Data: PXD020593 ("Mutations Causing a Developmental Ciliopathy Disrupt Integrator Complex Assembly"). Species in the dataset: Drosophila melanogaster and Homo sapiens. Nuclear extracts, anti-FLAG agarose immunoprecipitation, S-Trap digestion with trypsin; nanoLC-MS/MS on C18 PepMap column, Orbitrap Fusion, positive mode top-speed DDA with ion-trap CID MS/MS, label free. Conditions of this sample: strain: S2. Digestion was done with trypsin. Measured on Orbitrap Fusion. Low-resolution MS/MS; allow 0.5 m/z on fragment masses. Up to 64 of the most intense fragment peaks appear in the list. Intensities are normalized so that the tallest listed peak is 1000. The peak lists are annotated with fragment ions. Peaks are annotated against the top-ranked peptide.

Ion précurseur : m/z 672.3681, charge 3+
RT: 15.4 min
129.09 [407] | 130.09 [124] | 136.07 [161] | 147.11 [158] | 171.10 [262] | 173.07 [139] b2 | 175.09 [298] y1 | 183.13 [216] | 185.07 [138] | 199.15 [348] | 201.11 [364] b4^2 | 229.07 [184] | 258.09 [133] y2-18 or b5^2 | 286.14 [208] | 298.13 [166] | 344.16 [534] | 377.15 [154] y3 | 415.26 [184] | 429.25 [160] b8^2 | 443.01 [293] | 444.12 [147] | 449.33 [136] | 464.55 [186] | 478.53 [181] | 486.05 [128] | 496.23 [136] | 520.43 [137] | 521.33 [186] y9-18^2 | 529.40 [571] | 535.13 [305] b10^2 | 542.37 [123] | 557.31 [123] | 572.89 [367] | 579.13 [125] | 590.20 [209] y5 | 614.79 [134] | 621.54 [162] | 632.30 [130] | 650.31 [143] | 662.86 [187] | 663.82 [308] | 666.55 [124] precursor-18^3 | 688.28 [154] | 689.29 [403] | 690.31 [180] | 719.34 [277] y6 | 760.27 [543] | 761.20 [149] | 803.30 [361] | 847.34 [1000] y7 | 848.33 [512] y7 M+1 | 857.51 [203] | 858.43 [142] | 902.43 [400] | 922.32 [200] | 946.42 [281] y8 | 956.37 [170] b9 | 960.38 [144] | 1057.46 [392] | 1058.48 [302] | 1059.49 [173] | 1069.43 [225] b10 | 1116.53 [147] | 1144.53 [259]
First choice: ATKVDRDAVLVQENVTTR
Reliability: 0.99
Theoretical neutral mass: 2014.0807 Da; Precursor mass error: +0.9 ppm; Bonds covered: 10 of 17; Organism: Drosophila melanogaster; Precursor neutral mass: 2014.082 Da